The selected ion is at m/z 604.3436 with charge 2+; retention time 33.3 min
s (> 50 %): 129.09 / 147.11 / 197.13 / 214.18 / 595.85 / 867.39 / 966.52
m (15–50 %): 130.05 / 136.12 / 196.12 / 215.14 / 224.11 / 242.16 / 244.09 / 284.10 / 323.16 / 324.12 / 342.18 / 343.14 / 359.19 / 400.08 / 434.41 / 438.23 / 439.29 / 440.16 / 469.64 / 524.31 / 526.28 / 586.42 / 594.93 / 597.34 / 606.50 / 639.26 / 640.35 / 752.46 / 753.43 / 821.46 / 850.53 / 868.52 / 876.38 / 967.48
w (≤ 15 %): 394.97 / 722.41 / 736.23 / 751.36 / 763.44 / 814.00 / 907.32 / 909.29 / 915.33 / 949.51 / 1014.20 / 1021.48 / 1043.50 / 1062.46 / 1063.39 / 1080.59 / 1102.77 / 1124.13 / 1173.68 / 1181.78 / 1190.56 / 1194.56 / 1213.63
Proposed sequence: QIVDILNQHK
Posterior probability: 0.99
Elemental formula: C53H90N16O16; Calculated monoisotopic mass: 1206.6721 Da; Mass error: +0.5 ppm; Explained intensity: 48%; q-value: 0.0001; Observed mass: 1206.673 Da
Ions assigned: 129.09 y1-18; 147.11 y1; 214.18 a2; 224.11 b2-18; 242.16 b2; 284.10 y2; 323.16 b3-18; 324.12 b3-17; 434.41 y7(2+); 438.23 b4-18; 439.29 b4-17; 526.28 y4; 639.26 y5; 752.46 y6; 753.43 y6 iso1; 850.53 y7-17; 867.39 y7; 949.51 y8-17; 966.52 y8; 967.48 y8 iso1; 1043.50 b9-18; 1062.46 y9-17; 1063.39 y9-17 iso1

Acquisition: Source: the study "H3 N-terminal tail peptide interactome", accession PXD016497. The sample analysed here came from Xenopus laevis. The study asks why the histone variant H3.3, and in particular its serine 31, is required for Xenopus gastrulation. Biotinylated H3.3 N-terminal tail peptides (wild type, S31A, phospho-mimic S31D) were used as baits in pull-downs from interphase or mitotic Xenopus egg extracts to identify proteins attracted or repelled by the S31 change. The sample: material: egg extract; extract: biotinylated H3.3 N-terminal tail peptide pull-down, streptavidin beads. The digesting enzyme was trypsin. How were the spectra acquired? On Orbitrap Fusion, using HCD. Fragment tolerance: 0.5 m/z.